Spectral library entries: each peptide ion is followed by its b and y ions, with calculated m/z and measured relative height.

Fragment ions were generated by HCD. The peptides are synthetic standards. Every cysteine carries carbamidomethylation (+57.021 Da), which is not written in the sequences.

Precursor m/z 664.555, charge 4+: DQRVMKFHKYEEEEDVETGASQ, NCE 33
-----
147.076,100 <y1>
234.108,76 <y2>
244.093,7 <b2>
305.146,3 <y3>
362.167,2 <y4>
400.194,3 <b3>
453.237,1 <b7++>
463.215,4 <y5>
499.262,3 <b4>
521.766,7 <b8++>
531.261,4 <b12+++>
574.275,8 <b13+++>
585.814,4 <b9++>
617.289,11 <b14+++>
630.303,6 <b5>
655.632,41 <b15+++>
667.345,2 <b10++>
688.655,15 <b16+++>
731.669,6 <b17+++>
731.867,5 <b11++>
758.398,5 <b6>
784.358,5 <b19+++>
796.388,10 <b12++>
860.909,9 <b13++>
925.431,12 <b14++>
982.944,33 <b15++>
1032.478,11 <b16++>
1097.000,4 <b17++>
-----

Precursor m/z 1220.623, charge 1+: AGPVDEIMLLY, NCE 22
-----
325.187,1 <b4>
440.214,2 <b5>
539.290,1 <y4>
569.257,5 <b6>
652.374,1 <y5>
682.341,22 <b7>
781.416,1 <y6>
813.381,31 <b8>
926.465,84 <b9>
1039.549,100 <b10>
1092.565,2 <y9>
-----

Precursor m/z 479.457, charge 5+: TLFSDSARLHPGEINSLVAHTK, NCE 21
-----
215.139,59 <b2>
228.632,3 <y4++>
248.160,6 <y2>
278.166,15 <y5++>
334.708,4 <y6++>
362.207,1 <b3>
378.224,4 <y7++>
385.219,7 <y3>
409.216,1 <b11+++>
422.566,24 <y12+++>
428.223,1 <b12+++>
435.246,3 <y8++>
456.257,42 <y4>
508.932,2 <b14+++>
546.946,9 <b15+++>
555.325,100 <y5>
564.793,8 <b10++>
575.957,14 <b16+++>
610.671,3 <y17+++>
633.346,9 <y12++>
649.013,14 <y18+++>
668.409,7 <y6>
678.024,18 <y19+++>
727.047,1 <y20+++>
755.441,6 <y7>
762.894,5 <b14++>
819.915,16 <b15++>
863.431,11 <b16++>
-----

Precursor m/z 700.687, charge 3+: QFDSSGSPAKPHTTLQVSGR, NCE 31
-----
175.119,7 <y1>
232.140,2 <y2>
276.134,12 <b2>
319.172,6 <y3>
391.161,5 <b3>
418.241,10 <y4>
499.773,7 <y9++>
546.299,16 <y5>
548.299,32 <y10++>
612.346,11 <y11++>
647.865,4 <y12++>
659.383,11 <y6>
696.391,64 <y13++>
739.907,13 <y14++>
760.431,25 <y7>
768.418,34 <y15++>
811.934,36 <y16++>
855.450,35 <y17++>
861.479,32 <y8>
912.964,61 <y18++>
986.498,13 <y19++>
998.538,13 <y9>
1095.591,100 <y10>
1223.686,3 <y11>
1391.775,4 <y13>
-----

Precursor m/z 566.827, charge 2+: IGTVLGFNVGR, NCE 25
-----
171.113,5 <b2>
175.119,2 <y1>
232.140,5 <y2>
272.160,13 <b3>
331.209,2 <y3>
371.229,23 <b4>
381.716,4 <y7++>
431.251,3 <y8++>
445.252,8 <y4>
481.775,4 <y9++>
484.313,11 <b5>
510.285,1 <y10++>
541.334,1 <b6>
592.320,14 <y5>
649.342,100 <y6>
688.403,1 <b7>
762.426,73 <y7>
802.446,1 <b8>
861.494,13 <y8>
901.514,1 <b9>
958.536,1 <b10>
962.542,5 <y9>
1019.563,13 <y10>
-----

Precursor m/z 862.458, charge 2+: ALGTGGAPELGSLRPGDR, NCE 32
-----
175.119,100 <y1>
185.128,12 <b2>
242.150,6 <b3>
290.146,4 <y2>
343.198,5 <b4>
444.220,70 <y4>
485.775,23 <y9++>
528.278,6 <b7>
598.823,52 <y11++>
634.341,12 <y12++>
662.852,10 <y13++>
691.363,13 <y14++>
741.887,13 <y15++>
754.373,7 <b9>
770.397,40 <y16++>
826.939,11 <y17++>
857.459,3 <y8>
970.543,5 <y9>
1196.638,10 <y11>
1280.696,28 <b14>
1549.797,62 <b17>
-----

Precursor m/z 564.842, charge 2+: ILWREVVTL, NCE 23
-----
132.102,50 <y1>
227.175,15 <b2>
233.150,79 <y2>
332.218,11 <y3>
499.295,36 <b8++>
797.467,22 <b6>
896.535,100 <b7>
902.509,40 <y7>
997.583,48 <b8>
-----

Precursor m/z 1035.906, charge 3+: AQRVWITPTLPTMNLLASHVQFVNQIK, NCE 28
-----
147.113,25 <y1>
260.197,20 <y2>
356.204,10 <b3>
388.255,7 <y3>
455.272,8 <b4>
502.298,20 <y4>
556.814,16 <y9++>
583.838,6 <b10++>
600.330,12 <y10++>
601.367,8 <y5>
635.849,8 <y11++>
641.352,10 <b5>
682.888,9 <b12++>
692.391,13 <y12++>
748.435,15 <y6>
748.933,8 <y13++>
754.436,35 <b6>
805.430,12 <b14++>
855.484,53 <b7>
861.972,34 <b15++>
876.494,29 <y7>
975.562,27 <y8>
1053.584,22 <b9>
1066.078,11 <b19++>
1112.621,26 <y9>
1115.612,15 <b20++>
1126.117,7 <y20++>
1166.668,100 <b10>
1179.641,22 <b21++>
1199.653,46 <y10>
1253.175,15 <b22++>
1270.690,46 <y11>
1302.710,18 <b23++>
1359.731,21 <b24++>
1383.774,28 <y12>
1423.760,12 <b25++>
1610.901,9 <y14>
-----

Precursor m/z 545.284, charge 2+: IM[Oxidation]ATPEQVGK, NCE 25
-----
147.113,1 <y1>
204.134,11 <y2>
261.127,53 <b2>
303.203,5 <y3>
329.182,1 <y6++>
332.164,16 <b3>
431.261,3 <y4>
433.212,18 <b4>
488.742,30 <y9++>
560.304,1 <y5>
657.357,56 <y6>
659.307,1 <b6>
758.404,23 <y7>
787.365,2 <b7>
829.441,100 <y8>
886.434,4 <b8>
943.455,1 <b9>
976.477,12 <y9>
-----

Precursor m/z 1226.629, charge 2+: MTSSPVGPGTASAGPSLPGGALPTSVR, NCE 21
-----
175.119,12 <y1>
233.095,1 <b2>
274.187,3 <y2>
361.219,4 <y3>
407.159,3 <b4>
462.267,1 <y4>
504.212,2 <b5>
559.320,60 <y5>
603.281,15 <b6>
660.302,13 <b7>
672.404,13 <y6>
743.441,2 <y7>
757.355,1 <b8>
800.462,3 <y8>
814.376,2 <b9>
857.484,3 <y9>
896.981,14 <y20++>
915.424,7 <b10>
925.492,38 <y21++>
954.537,100 <y10>
986.461,13 <b11>
1023.553,57 <y23++>
1067.069,13 <y24++>
1073.493,7 <b12>
1110.585,9 <y25++>
1144.530,17 <b13>
1154.653,1 <y12>
1161.108,1 <y26++>
1201.552,11 <b14>
1251.706,17 <y13>
1298.604,1 <b15>
1308.727,28 <y14>
1379.764,8 <y15>
1385.637,3 <b16>
1466.796,15 <y16>
1498.721,29 <b17>
1537.833,7 <y17>
1595.773,1 <b18>
1638.881,1 <y18>
1652.795,1 <b19>
1695.902,1 <y19>
1780.853,4 <b21>
1792.955,8 <y20>
1849.977,10 <y21>
1893.938,9 <b22>
-----

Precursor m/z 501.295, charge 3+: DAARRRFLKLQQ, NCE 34
-----
147.076,100 <y1>
187.071,2 <b2>
258.108,8 <b3>
275.135,2 <y2>
363.710,3 <b6++>
466.787,1 <y7++>
493.786,6 <b8++>
516.314,3 <y4>
544.838,2 <y8++>
557.833,9 <b9++>
614.375,11 <b10++>
622.889,8 <y9++>
629.398,3 <y5>
678.405,32 <b11++>
-----

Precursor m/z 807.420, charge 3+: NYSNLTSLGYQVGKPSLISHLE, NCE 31
-----
148.060,4 <y1>
261.145,11 <y2>
278.114,99 <b2>
365.146,24 <b3>
398.203,46 <y3>
479.188,9 <b4>
485.235,51 <y4>
540.806,5 <y10++>
590.340,3 <y11++>
592.273,21 <b5>
598.320,20 <y5>
654.370,6 <y12++>
693.320,2 <b6>
711.404,5 <y6>
735.901,7 <y13++>
764.412,28 <y14++>
798.436,7 <y7>
820.954,18 <y15++>
864.470,32 <y16++>
895.488,100 <y8>
914.994,54 <y17++>
971.536,10 <y18++>
1023.583,10 <y9>
1028.557,16 <y19++>
1072.073,30 <y20++>
1080.605,57 <y10>
1179.673,30 <y11>
1307.732,11 <y12>
1470.795,12 <y13>
1527.817,27 <y14>
1640.901,7 <y15>
1727.933,6 <y16>
1828.980,2 <y17>
-----